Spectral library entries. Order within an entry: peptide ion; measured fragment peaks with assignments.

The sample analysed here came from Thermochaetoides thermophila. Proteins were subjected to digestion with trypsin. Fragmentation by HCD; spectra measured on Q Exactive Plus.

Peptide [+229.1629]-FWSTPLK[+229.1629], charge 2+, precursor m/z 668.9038
- 120.080 (0.023) <F immonium>
- 131.409 (0.014)
- 159.091 (0.025) <W immonium>
- 167.223 (0.013)
- 167.232 (0.011)
- 173.149 (0.055)
- 173.462 (0.015)
- 173.471 (0.029)
- 175.156 (0.023)
- 176.159 (0.027)
- 186.153 (0.031)
- 188.159 (0.026)
- 229.166 (0.028)
- 230.170 (0.721) <intact tag>
- 248.180 (0.022)
- 317.202 (0.023)
- 349.243 (0.219) <a1>
- 375.272 (0.018)
- 376.235 (0.020)
- 376.275 (0.393) <y1>
- 377.238 (0.626) <b1>
- 425.265 (0.019)
- 429.285 (0.018)
- 431.295 (0.014)
- 432.293 (0.025)
- 466.276 (0.011)
- 473.328 (0.024)
- 475.343 (0.057)
- 489.359 (0.055) <y2>
- 499.344 (0.011)
- 506.802 (0.021)
- 519.329 (0.017)
- 533.341 (0.013)
- 535.322 (0.114) <a2>
- 562.316 (0.016)
- 563.317 (0.291) <b2>
- 585.409 (0.044)
- 586.411 (1.000) <y3>
- 612.342 (0.012)
- 617.365 (0.024)
- 622.354 (0.045) <a3>
- 632.337 (0.040) <b3-18>
- 642.419 (0.011)
- 643.433 (0.030)
- 646.390 (0.018)
- 646.891 (0.199)
- 649.351 (0.012)
- 650.349 (0.301) <b3>
- 650.895 (0.042)
- 653.900 (0.012)
- 659.373 (0.026)
- 659.900 (0.119) <prec-18(2+)>
- 687.459 (0.271) <y4>
- 689.356 (0.020)
- 705.390 (0.021)
- 707.367 (0.067)
- 721.388 (0.013)
- 722.405 (0.016)
- 723.403 (0.121) <a4>
- 730.464 (0.016)
- 733.386 (0.125) <b4-18>
- 738.467 (0.016)
- 750.396 (0.011)
- 751.397 (0.429) <b4>
- 756.484 (0.023) <y5-18>
- 773.494 (0.018)
- 774.491 (0.410) <y5>
- 804.423 (0.016)
- 805.455 (0.016)
- 830.441 (0.013) <b5-18>
- 859.411 (0.028)
- 860.407 (0.048)
- 871.482 (0.012)
- 872.483 (0.016)
- 916.547 (0.019)
- 933.537 (0.029)
- 942.560 (0.020) <y6-18>
- 943.546 (0.013) <y6-17>
- 959.572 (0.016)
- 960.571 (0.417) <y6>
- 962.534 (0.040)
- 979.546 (0.032)
- 1018.554 (0.011)
- 1019.553 (0.020)
- 1106.585 (0.024)
- 1107.640 (0.178)
- 1135.650 (0.018)
- 1136.656 (0.019)
- 1137.658 (0.019)
- 1138.659 (0.026)
- 1145.664 (0.011)
- 1146.658 (0.020)
- 1161.660 (0.017)
- 1162.660 (0.029)
- 1164.666 (0.030)
- 1177.620 (0.034)
- 1178.673 (0.116)
- 1179.676 (0.396)
- 1181.685 (0.408)
- 1182.684 (0.528)
Reliability: 0.99

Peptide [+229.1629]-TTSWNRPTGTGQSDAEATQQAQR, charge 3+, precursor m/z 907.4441
- 100.826 (0.243)
- 100.831 (0.122)
- 100.863 (0.288)
- 100.868 (0.143)
- 100.901 (0.222)
- 100.905 (0.111)
- 100.938 (0.050)
- 101.070 (0.033) <Q immonium>
- 158.092 (0.047) <y1-17>
- 173.461 (0.049)
- 173.471 (0.130)
- 175.119 (0.226) <y1>
- 200.102 (0.037) <internal QA>
- 230.170 (0.194) <intact tag>
- 254.124 (0.046)
- 286.150 (0.067) <y2-17>
- 303.177 (0.037) <y2>
- 303.222 (0.052) <a1>
- 331.217 (0.125) <b1>
- 357.187 (0.047) <y3-17>
- 374.213 (0.062) <y3>
- 432.263 (0.073) <b2>
- 474.264 (0.078)
- 485.248 (0.032) <y4-17>
- 488.263 (0.193) <b6(2+)>
- 502.272 (0.053) <y4>
- 519.297 (0.112) <b3>
- 587.314 (0.042) <b8(2+)>
- 630.333 (0.057) <y5>
- 666.347 (0.057) <b10(2+)>
- 694.858 (0.044) <b11(2+)>
- 705.378 (0.073) <b4>
- 731.378 (0.130) <y6>
- 744.893 (0.031)
- 758.888 (0.108) <b12(2+)>
- 802.415 (0.377) <y7>
- 802.905 (0.061)
- 811.413 (0.074)
- 819.418 (0.099) <b5>
- 823.930 (0.042)
- 836.446 (0.080)
- 837.907 (0.057)
- 851.408 (0.044) <b14-17(2+)>
- 859.414 (0.043)
- 859.917 (1.000) <b14(2+)>
- 873.410 (0.047) <y17(2+)>
- 873.911 (0.063) <y17(2+) 13C>
- 878.422 (0.034)
- 886.765 (0.054)
- 887.100 (0.118)
- 892.100 (0.032)
- 892.439 (0.079)
- 892.769 (0.649)
- 895.437 (0.225) <b15(2+)>
- 901.440 (0.463) <prec-18(3+)>
- 901.773 (0.836) <prec-17(3+)>
- 930.492 (0.044)
- 931.453 (0.136) <y8>
- 933.496 (0.037)
- 945.962 (0.077)
- 951.457 (0.078) <y18(2+)>
- 951.946 (0.034)
- 958.494 (0.233) <b6-17>
- 959.957 (0.426) <b16(2+)>
- 981.981 (0.035)
- 995.476 (0.178) <b17(2+)>
- 1000.461 (0.042)
- 1002.494 (0.767) <y9>
- 1008.473 (0.036) <y19(2+)>
- 1023.989 (0.042)
- 1032.005 (0.033)
- 1036.994 (0.080) <b18-18(2+)>
- 1046.001 (0.130) <b18(2+)>
- 1046.503 (0.183) <b18(2+) 13C>
- 1088.017 (0.040)
- 1096.030 (0.051)
- 1101.020 (0.046) <b19-18(2+)>
- 1101.517 (0.124) <y20(2+)>
- 1110.031 (0.147) <b19(2+)>
- 1117.519 (0.100) <y10>
- 1145.033 (0.120) <y21(2+)>
- 1160.058 (0.050)
- 1174.054 (0.173) <b20(2+)>
- 1187.567 (0.045)
- 1195.556 (0.210) <y22(2+)>
- 1201.569 (0.036)
- 1204.552 (0.145) <y11>
- 1209.575 (0.111) <b21(2+)>
- 1246.081 (0.249)
- 1252.588 (0.034)
- 1260.098 (0.078)
- 1264.585 (0.047)
- 1273.091 (0.054)
- 1273.597 (0.154) <b22(2+)>
- 1281.602 (0.129)
- 1282.098 (0.612)
- 1332.612 (0.031) <y12>
- 1389.631 (0.087) <y13>
- 1548.690 (0.033)
- 1745.800 (0.042) <y17>
Reliability: 0.99

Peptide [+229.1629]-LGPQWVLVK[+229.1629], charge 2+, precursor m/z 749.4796
- 102.054 (0.044)
- 110.071 (0.169)
- 120.081 (0.171)
- 136.075 (0.240)
- 155.081 (0.042) <internal GP>
- 158.092 (0.039)
- 159.091 (0.132) <W immonium>
- 169.097 (0.040)
- 173.149 (0.074)
- 173.462 (0.199)
- 173.472 (0.211)
- 175.119 (0.133)
- 176.159 (0.048)
- 183.148 (0.061)
- 188.159 (0.045)
- 211.144 (0.058)
- 226.118 (0.079) <internal PQ>
- 229.166 (0.046)
- 230.170 (1.000) <intact tag>
- 235.119 (0.046)
- 240.170 (0.047)
- 248.180 (0.496)
- 268.164 (0.053)
- 283.140 (0.044) <internal GPQ>
- 315.258 (0.279) <a1>
- 336.180 (0.048)
- 343.253 (0.566) <b1>
- 345.197 (0.108)
- 365.239 (0.043)
- 375.272 (0.044)
- 376.246 (0.043)
- 376.274 (0.973) <y1>
- 397.184 (0.043)
- 397.237 (0.040)
- 400.274 (0.445) <b2>
- 447.312 (0.133)
- 469.217 (0.057) <internal GPQW>
- 473.327 (0.040)
- 475.343 (0.348) <y2>
- 477.323 (0.089)
- 489.360 (0.044)
- 503.264 (0.046)
- 505.317 (0.064)
- 511.264 (0.051) <internal PQWV>
- 547.282 (0.049)
- 558.346 (0.050)
- 574.302 (0.233)
- 575.368 (0.040)
- 576.391 (0.079)
- 588.427 (0.611) <y3>
- 597.392 (0.076) <a4>
- 621.352 (0.041)
- 625.386 (0.260) <b4>
- 647.428 (0.053)
- 681.371 (0.054)
- 687.496 (0.363) <y4>
- 715.382 (0.097)
- 725.408 (0.043)
- 740.475 (0.090) <prec-18(2+)>
- 740.968 (0.228) <prec-17(2+)>
- 756.444 (0.093)
- 760.415 (0.039)
- 780.445 (0.044)
- 783.469 (0.170) <a5>
- 785.442 (0.060)
- 807.435 (0.038)
- 811.464 (0.393) <b5>
- 855.479 (0.058)
- 856.481 (0.065)
- 873.575 (0.282) <y5>
- 882.535 (0.072) <a6>
- 891.480 (0.054)
- 892.484 (0.060)
- 910.533 (0.447) <b6>
- 915.497 (0.049)
- 927.520 (0.048)
- 962.515 (0.061)
- 968.567 (0.044)
- 984.524 (0.093)
- 986.852 (0.039)
- 998.578 (0.041)
- 1001.624 (0.064) <y6>
- 1023.619 (0.448) <b7>
- 1032.542 (0.048)
- 1033.049 (0.119)
- 1069.609 (0.059)
- 1098.555 (0.039)
- 1098.686 (0.289) <y7>
- 1122.685 (0.344) <b8>
- 1126.590 (0.048)
- 1140.695 (0.059)
- 1155.706 (0.766) <y8>
- 1267.124 (0.042)
- 1268.790 (0.234)
- 1323.804 (0.039)
- 1325.814 (0.050)
- 1339.825 (0.180)
- 1340.826 (0.528)
- 1342.834 (0.657)
- 1343.837 (0.872)
Reliability: 0.99